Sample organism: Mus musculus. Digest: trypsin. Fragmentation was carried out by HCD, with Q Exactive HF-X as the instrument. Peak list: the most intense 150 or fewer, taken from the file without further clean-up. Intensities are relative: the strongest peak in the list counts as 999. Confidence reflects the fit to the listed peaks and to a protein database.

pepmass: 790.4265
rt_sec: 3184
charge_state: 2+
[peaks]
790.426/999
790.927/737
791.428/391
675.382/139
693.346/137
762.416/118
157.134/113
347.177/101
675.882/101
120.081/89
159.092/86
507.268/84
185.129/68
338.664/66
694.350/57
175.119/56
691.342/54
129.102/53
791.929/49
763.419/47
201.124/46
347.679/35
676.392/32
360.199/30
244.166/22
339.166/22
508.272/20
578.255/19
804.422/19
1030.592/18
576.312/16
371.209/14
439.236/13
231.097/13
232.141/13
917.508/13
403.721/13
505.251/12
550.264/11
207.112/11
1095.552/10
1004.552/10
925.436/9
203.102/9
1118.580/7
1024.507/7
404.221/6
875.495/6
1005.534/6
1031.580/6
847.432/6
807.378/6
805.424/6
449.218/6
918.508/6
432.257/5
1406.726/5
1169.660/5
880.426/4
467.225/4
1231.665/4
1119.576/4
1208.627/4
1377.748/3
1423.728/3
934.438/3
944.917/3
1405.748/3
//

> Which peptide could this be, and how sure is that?
TEYRLIVENLSSR (very strong)

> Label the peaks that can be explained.
175.12 [y(1)]; 203.10 [a(2)]; 231.10 [b(2)]; 449.22 [int EYR]; 550.26 [b(4)]; 576.31 [y(5)]; 675.38 [y(11)++]; 675.88 [y(11)++ isotope]; 790.43 [precursor++]; 790.93 [precursor++ isotope]; 791.43 [precursor++ 2nd isotope]; 791.93 [precursor++ 3rd isotope]; 804.42 [y(7)]; 805.42 [y(7) isotope]; 875.50 [b(7)]; 917.51 [y(8)]; 918.51 [y(8) isotope]; 1004.55 [b(8)]; 1030.59 [y(9)]; 1118.58 [b(9)]; 1119.58 [b(9) isotope]; 1169.66 [y(10)-NH3]; 1231.67 [b(10)]; 1377.75 [a(12)]; 1405.75 [b(12)]

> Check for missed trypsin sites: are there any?
No cut occurred after R4, so the count is 1.